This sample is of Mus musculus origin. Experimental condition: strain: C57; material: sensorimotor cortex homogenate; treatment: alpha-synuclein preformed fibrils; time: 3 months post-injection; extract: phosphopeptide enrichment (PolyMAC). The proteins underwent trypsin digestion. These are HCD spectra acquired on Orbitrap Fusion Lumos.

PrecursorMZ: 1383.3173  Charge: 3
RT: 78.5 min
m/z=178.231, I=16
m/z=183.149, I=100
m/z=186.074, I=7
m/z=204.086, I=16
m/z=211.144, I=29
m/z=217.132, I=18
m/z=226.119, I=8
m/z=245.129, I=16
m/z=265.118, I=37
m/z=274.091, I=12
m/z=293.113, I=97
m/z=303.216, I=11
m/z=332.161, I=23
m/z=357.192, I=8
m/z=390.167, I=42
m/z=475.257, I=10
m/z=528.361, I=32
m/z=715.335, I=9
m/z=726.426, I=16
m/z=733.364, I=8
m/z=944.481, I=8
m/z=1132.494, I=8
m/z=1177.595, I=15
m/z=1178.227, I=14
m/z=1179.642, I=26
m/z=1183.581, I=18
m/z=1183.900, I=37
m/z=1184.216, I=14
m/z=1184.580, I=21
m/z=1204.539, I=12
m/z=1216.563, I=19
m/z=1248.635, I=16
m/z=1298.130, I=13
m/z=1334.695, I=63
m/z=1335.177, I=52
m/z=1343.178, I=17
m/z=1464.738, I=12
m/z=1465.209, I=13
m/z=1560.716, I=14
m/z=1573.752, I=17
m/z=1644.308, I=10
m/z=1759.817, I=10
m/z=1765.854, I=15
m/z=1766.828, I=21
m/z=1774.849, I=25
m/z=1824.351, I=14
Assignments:
303.22 y2 +RK
528.36 y4 +PK
1560.72 y13
1759.82 y15 +AQ
1774.85 y32²⁺
293.11 b2 +YE
390.17 b3 +P
726.43 y6-H3PO4
1179.64 y10-H3PO4
1248.64 y23-H3PO4²⁺
265.12 a2
332.16 internal PFS
Likeliest peptide: YEPIPFSASMNESTPTGITDHIAQGPEPNLEES[Phospho]PKRK
Certainty: 90%
Mods: phosphorylation on S33; Share of listed intensity explained: 34%; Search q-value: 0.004; Source protein: OCIA domain-containing protein 1 (Ociad1, Q9CRD0); Protein positions: 161-197; Species: Mus musculus